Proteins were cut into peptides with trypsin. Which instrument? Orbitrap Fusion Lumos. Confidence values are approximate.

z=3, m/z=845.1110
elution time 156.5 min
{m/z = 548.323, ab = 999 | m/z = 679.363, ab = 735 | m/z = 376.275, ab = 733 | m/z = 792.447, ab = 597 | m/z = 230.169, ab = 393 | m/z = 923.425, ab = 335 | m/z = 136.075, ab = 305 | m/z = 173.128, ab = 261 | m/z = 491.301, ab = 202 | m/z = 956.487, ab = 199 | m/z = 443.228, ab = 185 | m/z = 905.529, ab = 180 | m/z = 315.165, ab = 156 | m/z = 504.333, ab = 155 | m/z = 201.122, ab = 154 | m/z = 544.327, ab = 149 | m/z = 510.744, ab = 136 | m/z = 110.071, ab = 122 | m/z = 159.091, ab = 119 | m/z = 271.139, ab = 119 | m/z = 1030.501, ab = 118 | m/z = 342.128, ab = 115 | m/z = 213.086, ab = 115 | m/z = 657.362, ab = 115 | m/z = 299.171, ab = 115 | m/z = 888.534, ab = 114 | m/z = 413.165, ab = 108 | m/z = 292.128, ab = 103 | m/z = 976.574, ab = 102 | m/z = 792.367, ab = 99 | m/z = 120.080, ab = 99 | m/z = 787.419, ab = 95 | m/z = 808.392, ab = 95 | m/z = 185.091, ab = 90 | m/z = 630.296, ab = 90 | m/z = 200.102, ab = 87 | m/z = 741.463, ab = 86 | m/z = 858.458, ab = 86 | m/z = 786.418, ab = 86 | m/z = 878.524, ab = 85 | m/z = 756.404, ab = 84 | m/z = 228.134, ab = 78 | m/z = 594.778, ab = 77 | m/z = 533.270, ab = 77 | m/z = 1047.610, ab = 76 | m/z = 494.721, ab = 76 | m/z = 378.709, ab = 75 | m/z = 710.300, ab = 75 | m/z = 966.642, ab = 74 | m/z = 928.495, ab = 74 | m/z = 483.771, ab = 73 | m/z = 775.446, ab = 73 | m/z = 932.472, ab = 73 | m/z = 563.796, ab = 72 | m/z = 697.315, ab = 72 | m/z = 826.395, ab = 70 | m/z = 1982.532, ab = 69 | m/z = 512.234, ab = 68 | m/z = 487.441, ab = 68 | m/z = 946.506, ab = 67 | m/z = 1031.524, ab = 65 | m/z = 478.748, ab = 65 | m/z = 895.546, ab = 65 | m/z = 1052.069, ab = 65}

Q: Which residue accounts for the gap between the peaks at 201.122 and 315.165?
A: That is a gap of 114.043, so it matches asparagine (N) (residue mass 114.043).

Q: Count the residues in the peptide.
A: A total of 23 residues.

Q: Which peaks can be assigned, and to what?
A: y1 = 376.28 | y2 = 491.30 | y3 = 548.32 | y4 = 679.36 | y5 = 792.45 | y6 = 905.53 | y7 = 976.57 | y8 = 1047.61 | b2 = 201.12 | b3 = 315.17 | b8 = 826.40 | b7-NH3 = 710.30 | a2 = 173.13 | int. PD-CO = 185.09 | int. QA = 200.10 | int. PD = 213.09 | int. IN = 228.13 | int. QAA = 271.14 | int. AYG = 292.13 | int. AVQ = 299.17 | int. PDE = 342.13 | int. PDEA = 413.17 | int. PDEAV = 512.23 | Imm-Y = 136.08 | whole tag = 230.17

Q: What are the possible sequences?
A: SINPDEAVAYGAAVQAAILMGDK[TMT6plex]
Match confidence: 99%

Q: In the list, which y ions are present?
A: y1, y2, y3, y4, y5, y6, y7 and y8.

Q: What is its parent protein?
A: Heat shock protein family A (Hsp70) member 1 like (HSPA1L, A0ABI7Y8T4), residues 364 to 386; number of other genes with the same peptide: 1.